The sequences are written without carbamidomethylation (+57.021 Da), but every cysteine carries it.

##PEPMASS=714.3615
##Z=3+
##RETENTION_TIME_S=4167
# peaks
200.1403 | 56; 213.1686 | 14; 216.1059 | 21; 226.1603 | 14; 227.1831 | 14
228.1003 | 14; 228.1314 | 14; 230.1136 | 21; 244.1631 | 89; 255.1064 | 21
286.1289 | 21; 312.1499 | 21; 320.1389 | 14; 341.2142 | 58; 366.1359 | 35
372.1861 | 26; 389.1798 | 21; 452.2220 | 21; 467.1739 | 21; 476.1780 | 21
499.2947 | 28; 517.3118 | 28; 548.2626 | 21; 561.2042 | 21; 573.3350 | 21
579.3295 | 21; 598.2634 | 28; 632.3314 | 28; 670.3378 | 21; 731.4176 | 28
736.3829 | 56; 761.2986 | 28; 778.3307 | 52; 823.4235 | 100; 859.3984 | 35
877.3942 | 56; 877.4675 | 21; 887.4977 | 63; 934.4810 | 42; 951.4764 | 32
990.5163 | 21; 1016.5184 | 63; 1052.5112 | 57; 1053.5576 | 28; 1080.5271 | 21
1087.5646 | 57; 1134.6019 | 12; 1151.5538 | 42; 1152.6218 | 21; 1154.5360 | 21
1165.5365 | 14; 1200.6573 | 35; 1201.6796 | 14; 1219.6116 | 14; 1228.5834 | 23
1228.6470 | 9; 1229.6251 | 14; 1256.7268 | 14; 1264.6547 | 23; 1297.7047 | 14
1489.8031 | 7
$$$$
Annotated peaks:
  244.1631 y2
  573.3350 y5
  736.3829 y6
  823.4235 y7
  951.4764 y8
  1052.5112 y9
  1264.6547 y11
  778.3307 b7
  877.3942 b8
  476.1780 b4-NH3
  761.2986 b7-NH3
  859.3984 b8-H2O
  467.1739 SYDT internal
Best candidate: SQNYDGIVLVTQSYDTLPK
Match probability: 0.90
Modified residues: none | Formula: C95H149N23O33 | Mass error: -2.9 ppm | Matched intensity: 33% | Cleavages seen: 8 of 18 | Measured neutral mass: 2140.063 Da | Order not fixed by the main ion series: S1-I7, L9-V10, D15-L17, P18-K19

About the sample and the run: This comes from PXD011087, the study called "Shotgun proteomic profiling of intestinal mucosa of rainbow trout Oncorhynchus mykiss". Derived from Oncorhynchus mykiss. Recorded for this sample: material: posterior intestinal mucosa; treatment: Yersinia ruckeri biotype 2 (A7959-11) bath exposure; time: 3 days post exposure; extract: FASP tryptic digest. Proteolysis: trypsin. Source instrument: TripleTOF 5600.